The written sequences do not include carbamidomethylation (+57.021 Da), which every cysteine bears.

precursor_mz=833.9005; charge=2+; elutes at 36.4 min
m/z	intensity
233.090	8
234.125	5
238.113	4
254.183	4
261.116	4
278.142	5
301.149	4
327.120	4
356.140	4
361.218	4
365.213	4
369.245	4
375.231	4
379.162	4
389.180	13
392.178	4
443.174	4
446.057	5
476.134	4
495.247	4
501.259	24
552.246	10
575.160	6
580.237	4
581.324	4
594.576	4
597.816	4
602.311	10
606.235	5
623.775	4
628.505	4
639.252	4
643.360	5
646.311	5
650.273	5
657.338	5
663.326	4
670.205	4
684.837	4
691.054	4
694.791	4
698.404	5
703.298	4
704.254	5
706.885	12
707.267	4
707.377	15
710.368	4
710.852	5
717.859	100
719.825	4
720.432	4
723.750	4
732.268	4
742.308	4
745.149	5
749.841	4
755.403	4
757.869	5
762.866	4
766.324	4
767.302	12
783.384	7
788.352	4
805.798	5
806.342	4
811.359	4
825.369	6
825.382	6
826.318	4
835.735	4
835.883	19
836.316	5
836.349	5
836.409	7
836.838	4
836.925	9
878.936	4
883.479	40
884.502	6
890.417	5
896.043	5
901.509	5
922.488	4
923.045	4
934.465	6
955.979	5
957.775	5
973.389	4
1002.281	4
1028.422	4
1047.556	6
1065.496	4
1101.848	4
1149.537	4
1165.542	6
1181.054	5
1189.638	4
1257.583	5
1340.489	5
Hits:
#1 TMPYQYPALTPEQK (60%)
Explained peaks:
501.259: y4
602.311: y5
883.479: y8
717.859: y12++
783.384: y13++
233.090: b2
1065.496: b9
766.324: b6-H2O
767.302: b6-NH3
825.382: prec-NH3++
389.180: int. PYQ

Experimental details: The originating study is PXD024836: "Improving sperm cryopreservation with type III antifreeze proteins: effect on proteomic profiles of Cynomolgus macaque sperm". Proteins were cut into peptides with trypsin. MS/MS acquired on timsTOF Pro.